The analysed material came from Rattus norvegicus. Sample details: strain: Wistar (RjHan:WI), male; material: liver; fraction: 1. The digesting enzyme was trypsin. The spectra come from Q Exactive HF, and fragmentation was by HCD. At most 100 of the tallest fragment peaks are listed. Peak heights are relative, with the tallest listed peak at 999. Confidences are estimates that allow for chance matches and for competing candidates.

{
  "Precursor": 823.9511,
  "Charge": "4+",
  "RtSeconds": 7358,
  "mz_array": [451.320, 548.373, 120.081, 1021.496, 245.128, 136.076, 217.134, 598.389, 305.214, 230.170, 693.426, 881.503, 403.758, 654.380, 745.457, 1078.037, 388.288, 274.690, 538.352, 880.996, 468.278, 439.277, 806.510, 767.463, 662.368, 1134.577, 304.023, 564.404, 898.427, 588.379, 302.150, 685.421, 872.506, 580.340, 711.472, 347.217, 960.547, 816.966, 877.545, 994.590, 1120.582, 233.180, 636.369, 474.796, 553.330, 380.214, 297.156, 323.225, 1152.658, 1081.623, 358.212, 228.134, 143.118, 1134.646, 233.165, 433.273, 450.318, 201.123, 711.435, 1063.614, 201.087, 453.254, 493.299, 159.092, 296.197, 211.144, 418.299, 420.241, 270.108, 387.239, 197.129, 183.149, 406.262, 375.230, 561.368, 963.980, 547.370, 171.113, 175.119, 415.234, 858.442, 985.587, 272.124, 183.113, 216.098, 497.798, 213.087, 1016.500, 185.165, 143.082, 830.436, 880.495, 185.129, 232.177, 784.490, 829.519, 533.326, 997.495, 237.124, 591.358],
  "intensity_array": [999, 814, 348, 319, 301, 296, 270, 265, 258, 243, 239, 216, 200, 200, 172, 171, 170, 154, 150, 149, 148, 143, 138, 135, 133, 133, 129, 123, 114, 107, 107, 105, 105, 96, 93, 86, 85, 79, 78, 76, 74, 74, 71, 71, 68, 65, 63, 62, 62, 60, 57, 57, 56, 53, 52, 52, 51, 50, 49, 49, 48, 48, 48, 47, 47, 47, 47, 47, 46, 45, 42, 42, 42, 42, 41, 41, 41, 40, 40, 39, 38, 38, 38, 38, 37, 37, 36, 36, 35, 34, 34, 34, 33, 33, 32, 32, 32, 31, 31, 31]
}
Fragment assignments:
y(1)	451.320
immonium F	120.081
whole tag	305.214
b(3)	693.426
y(5)-18	881.503
y(2)	538.352
b(4)	806.510
y(4)-17	767.463
PFG internal	302.150
y(3)	685.421
b(2)	580.340
b(5)	877.545
IPF internal	358.212
b(1)	433.273
IPFG internal	415.234
AAE internal	272.124
y(4)	784.490
Best candidate: (tmtpro)-QFLLAAEAVDDIPFGITSNSDVFSK(tmtpro) [90%]
PTMs: a TMTpro tag on the N-terminus and a TMTpro tag on K25
Formula: C138[13C]14H236N30[15N]4O46
Bond coverage: 9 of 24
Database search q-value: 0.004
From protein: Protein disulfide-isomerase (P4hb, P04785)
Position in protein: 173-197
Species: Rattus norvegicus
Probable co-eluting peptide: (tmtpro)-TFTLNLSAPFISQFFK(tmtpro) [z=3] - b(2) 553.330, y(2) 598.389, b(3) 654.380, y(3) 745.457, y(5) 960.547, b(6) 994.590, b(7) 1081.623, b(8) 1152.658